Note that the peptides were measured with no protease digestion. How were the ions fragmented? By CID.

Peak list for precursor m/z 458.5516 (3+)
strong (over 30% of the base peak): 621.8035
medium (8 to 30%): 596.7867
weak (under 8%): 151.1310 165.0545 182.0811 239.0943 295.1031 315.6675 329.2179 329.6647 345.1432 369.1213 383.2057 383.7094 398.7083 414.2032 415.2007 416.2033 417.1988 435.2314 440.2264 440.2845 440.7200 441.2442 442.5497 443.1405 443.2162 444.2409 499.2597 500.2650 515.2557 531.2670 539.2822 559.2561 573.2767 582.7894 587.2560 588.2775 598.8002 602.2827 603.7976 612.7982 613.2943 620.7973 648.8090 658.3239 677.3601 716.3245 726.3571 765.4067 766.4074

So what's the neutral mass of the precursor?
Multiplying (m/z − 1.00728) by 3 gives a neutral mass of 1372.633 Da.

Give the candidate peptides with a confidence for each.
MPKSDVNKEYY (very strong, 99%)

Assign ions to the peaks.
182.0811,y1
345.1432,y2
602.2827,y4
716.3245,y5
573.2767,y9^2+
621.8035,y10^2+
559.2561,b5
658.3239,b6
329.6647,b6^2+
515.2557,b9^2+
596.7867,b10^2+
612.7982,y10-H2O^2+
613.2943,y10-NH3^2+
588.2775,b10-NH3^2+

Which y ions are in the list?
y1, y2, y4, y5, y9 and y10.

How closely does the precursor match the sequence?
Error -0.2 ppm vs. calculated m/z 458.5517.